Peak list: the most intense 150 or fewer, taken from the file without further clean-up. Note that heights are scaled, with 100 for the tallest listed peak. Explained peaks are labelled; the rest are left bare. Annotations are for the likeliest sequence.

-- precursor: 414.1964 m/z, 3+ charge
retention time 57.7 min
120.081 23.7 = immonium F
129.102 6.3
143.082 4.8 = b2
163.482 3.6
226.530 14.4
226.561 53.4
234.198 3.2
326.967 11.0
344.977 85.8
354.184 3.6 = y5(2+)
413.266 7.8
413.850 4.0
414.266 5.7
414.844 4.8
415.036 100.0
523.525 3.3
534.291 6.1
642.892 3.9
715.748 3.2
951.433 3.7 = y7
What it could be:
- AAFDEFTHFR (confidence 0.90)
Modified residues: none; Molecular formula: C58H77N15O16; Theoretical neutral mass: 1239.5673 Da; Mass error: +0.1 ppm; Matched intensity: 10%; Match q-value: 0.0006; Source protein: Aldehyde dehydrogenase (FOMPIDRAFT_62497, S8DP25); Residues: 427-436; Observed mass: 1239.567 Da; Order not shown by the fragments: D4-E5, F6-R10

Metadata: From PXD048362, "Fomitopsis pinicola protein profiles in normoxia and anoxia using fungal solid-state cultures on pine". Sample source (organism): Fomitopsis pinicola. Proteins were cut into peptides with trypsin. Recorded on Orbitrap Exploris 480.